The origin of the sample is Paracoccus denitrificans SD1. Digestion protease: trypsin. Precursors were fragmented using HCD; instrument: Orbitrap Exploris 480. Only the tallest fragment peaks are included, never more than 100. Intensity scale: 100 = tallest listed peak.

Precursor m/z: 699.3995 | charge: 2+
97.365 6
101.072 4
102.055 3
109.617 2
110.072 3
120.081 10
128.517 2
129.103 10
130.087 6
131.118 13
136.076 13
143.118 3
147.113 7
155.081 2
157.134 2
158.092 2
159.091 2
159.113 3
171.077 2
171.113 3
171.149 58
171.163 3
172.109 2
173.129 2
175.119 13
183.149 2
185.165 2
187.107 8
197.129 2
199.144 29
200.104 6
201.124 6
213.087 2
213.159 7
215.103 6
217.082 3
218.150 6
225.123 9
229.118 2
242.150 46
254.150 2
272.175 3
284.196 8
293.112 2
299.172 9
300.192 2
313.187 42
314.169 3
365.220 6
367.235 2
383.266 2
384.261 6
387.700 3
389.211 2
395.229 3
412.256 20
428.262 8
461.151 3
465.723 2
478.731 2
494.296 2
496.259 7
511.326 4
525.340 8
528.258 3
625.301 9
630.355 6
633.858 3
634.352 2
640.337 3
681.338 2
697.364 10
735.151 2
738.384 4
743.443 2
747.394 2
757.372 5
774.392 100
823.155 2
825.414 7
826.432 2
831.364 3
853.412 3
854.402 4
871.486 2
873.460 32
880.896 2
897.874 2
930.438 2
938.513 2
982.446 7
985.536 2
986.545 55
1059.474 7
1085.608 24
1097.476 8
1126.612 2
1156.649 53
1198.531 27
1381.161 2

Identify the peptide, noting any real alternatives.
IQAVLVPQMAATR
ID confidence: 99%
Alternative assignments: -

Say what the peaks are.
101.072 = Imm-Q; 143.118 = internal-AV-CO; 158.092 = y1-NH3; 171.113 = internal-AV; 172.109 = internal-QA-CO; 175.119 = y1; 185.165 = internal-VL-CO; 197.129 = internal-VP; 200.104 = internal-QA; 213.159 = internal-VL; 225.123 = b2-NH3; 242.150 = b2; 284.196 = internal-AVL; 299.172 = internal-QAV; 313.187 = b3; 383.266 = internal-AVLV; 384.261 = a4; 387.700 = y7++; 395.229 = b4-NH3; 412.256 = b4; 525.340 = b5; 633.858 = y12-H2O++; 757.372 = y7-NH3; 774.392 = y7; 873.460 = y8; 986.545 = y9; 1085.608 = y10; 1156.649 = y11
Looks chimeric with: GHSYESLGVEVIQGPDGPVR, 3+, precursor 699.35. Ions: 428.262 = y4; 640.337 = y6; 697.364 = y7; 831.364 = b8; 1059.474 = b10